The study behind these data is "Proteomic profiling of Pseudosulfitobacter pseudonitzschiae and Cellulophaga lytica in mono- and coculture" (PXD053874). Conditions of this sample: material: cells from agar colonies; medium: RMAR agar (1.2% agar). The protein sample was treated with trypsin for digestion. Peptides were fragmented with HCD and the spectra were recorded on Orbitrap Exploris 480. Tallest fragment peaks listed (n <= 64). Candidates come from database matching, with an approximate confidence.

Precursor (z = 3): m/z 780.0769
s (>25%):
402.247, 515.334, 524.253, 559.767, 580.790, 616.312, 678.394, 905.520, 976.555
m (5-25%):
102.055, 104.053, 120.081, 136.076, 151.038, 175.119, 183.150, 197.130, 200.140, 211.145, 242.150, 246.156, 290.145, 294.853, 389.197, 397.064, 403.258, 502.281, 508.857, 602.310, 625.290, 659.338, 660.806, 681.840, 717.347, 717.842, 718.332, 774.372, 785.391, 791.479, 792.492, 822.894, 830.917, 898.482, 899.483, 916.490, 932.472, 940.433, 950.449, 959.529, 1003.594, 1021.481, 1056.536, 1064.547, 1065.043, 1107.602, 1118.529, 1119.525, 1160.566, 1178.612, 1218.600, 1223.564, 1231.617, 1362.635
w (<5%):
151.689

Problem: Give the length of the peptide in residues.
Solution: Length: 22 residues.

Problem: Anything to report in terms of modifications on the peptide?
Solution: Nope.

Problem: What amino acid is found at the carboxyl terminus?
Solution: Arginine, symbol R.

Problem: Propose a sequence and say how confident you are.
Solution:
1) LPPGHPEGIFDAMANIYLGVAR, probability 0.99

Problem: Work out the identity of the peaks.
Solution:
m/z 175.119: y1
m/z 246.156: y2
m/z 402.247: y4
m/z 515.334: y5
m/z 678.394: y6
m/z 791.479: y7
m/z 905.520: y8
m/z 976.555: y9
m/z 1107.602: y10
m/z 1064.547: y20^2
m/z 211.145: b2
m/z 502.281: b5
m/z 785.391: b8
m/z 898.482: b9
m/z 1160.566: b11
m/z 580.790: b11^2
m/z 1231.617: b12
m/z 616.312: b12^2
m/z 1362.635: b13
m/z 681.840: b13^2
m/z 717.347: b14^2
m/z 774.372: b15^2
m/z 830.917: b16^2
m/z 959.529: y9-NH3
m/z 183.150: a2
m/z 389.197: internal PPGH
m/z 102.055: imm. E
m/z 104.053: imm. M
m/z 120.081: imm. F
m/z 136.076: imm. Y
m/z 899.483: b9 isotope
m/z 1065.043: y20^2 isotope

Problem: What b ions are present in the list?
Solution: b2, b5, b8, b9, b11, b12, b13, b14, b15 and b16.

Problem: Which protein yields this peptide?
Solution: Oxidoreductase domain protein (Celly_1665, F0RAT3, Cellulophaga lytica), residues 315 to 336.

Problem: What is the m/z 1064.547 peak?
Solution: Assignment for m/z 1064.547: y20^2, i.e. the last 20 residues (PGHPEGIFDAMANIYLGVAR), charge 2+.

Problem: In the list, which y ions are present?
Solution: y1, y2, y4, y5, y6, y7, y8, y9, y10 and y20.